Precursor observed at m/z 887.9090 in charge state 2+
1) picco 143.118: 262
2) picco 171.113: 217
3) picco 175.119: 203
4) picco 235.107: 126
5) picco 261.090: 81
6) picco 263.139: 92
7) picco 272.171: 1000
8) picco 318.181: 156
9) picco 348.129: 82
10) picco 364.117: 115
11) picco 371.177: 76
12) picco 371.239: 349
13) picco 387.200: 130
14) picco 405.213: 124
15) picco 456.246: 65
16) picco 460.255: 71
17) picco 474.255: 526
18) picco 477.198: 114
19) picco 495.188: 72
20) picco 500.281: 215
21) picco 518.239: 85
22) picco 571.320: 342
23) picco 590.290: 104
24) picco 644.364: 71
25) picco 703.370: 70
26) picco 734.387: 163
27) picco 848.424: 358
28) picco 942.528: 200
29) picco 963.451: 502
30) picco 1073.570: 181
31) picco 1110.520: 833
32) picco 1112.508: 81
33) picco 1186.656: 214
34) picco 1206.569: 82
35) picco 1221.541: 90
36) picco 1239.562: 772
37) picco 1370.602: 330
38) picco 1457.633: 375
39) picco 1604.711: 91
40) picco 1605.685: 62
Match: GIFSMEFDNYAEVPR [high]
Formula: C80H115N19O25S
Calculated mass: 1773.8032 Da
Precursor error: +0.1 ppm
Matched intensity: 76%
Bond coverage: 13 of 14
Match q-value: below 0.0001
Neutral mass: 1773.803 Da
Explained peaks: 175.119 = y1, 272.171 = y2, 371.239 = y3, 500.281 = y4, 571.320 = y5, 734.387 = y6, 848.424 = y7, 963.451 = y8, 1110.520 = y9, 1239.562 = y10, 1370.602 = y11, 1457.633 = y12, 1604.711 = y13, 171.113 = b2, 318.181 = b3, 405.213 = b4, 1221.541 = y10-H2O, 387.200 = b4-H2O, 518.239 = b5-H2O, 143.118 = a2, 235.107 = int(FS), 261.090 = int(ME), 495.188 = int(FSME)
Further peaks fit a co-eluting peptide: SEM[Oxidation]LLLMGQLGIPTEK, 2+, precursor 888.47. Ions: 364.117 = b3, 474.255 = y4, 477.198 = b4, 644.364 = y6, 703.370 = b6, 942.528 = y9, 1073.570 = y10, 1186.656 = y11

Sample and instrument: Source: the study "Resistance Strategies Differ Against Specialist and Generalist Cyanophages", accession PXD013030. Recorded for this sample: organism: Synechococcus; treatment: cyanophage infection. Protease: trypsin. Instrument and fragmentation method: Q Exactive, HCD.